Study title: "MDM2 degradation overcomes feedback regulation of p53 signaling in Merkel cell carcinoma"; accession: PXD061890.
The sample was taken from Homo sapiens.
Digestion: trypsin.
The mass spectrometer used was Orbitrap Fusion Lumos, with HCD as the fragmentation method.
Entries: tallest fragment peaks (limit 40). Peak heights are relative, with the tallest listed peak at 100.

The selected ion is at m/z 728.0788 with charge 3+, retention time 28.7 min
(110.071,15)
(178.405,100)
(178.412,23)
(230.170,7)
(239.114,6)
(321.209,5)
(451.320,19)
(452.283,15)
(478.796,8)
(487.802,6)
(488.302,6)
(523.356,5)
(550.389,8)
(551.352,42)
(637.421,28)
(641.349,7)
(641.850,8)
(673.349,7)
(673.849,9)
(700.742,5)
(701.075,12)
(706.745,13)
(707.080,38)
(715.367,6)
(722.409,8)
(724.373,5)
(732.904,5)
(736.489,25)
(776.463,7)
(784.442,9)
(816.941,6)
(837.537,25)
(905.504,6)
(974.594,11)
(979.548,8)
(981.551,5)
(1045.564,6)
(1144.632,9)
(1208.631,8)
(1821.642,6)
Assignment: (+304.21)-FVPQEM(+15.99)GVHTVSVK(+304.21)
Confidence: 0.99
Close rivals: nothing close
Elemental formula: C86[13C]14H162N20[15N]4O27S
Theoretical neutral mass: 2181.2113 Da
Precursor mass error: +1.5 ppm
Share of listed intensity explained: 53%
Bonds covered: 10 of 13
Protein's organism: Homo sapiens
Measured neutral mass: 2181.215 Da
Residues whose order the peaks leave open: P3-Q4, M6-V8
Marked peaks:
m/z 451.32: y1 +K(+304.21)
m/z 550.39: y2 +V
m/z 637.42: y3 +S
m/z 736.49: y4 +V
m/z 837.54: y5 +T
m/z 974.59: y6 +H
m/z 487.80: y6++
m/z 452.28: b1 +(+304.21)-F
m/z 551.35: b2 +V
m/z 776.46: b4 +PQ
m/z 905.50: b5 +E
m/z 1208.63: b8 +M(+15.99)GV
m/z 673.35: b9++ +H
m/z 478.80: y6-H2O++
m/z 1045.56: b7-CH4SO
m/z 1144.63: b8-CH4SO
m/z 523.36: a2
m/z 706.75: parent-CH4SO+++
m/z 722.41: parent-NH3+++
m/z 239.11: HT internal
m/z 110.07: immonium H
m/z 488.30: y6++ isotope
m/z 673.85: b9++ isotope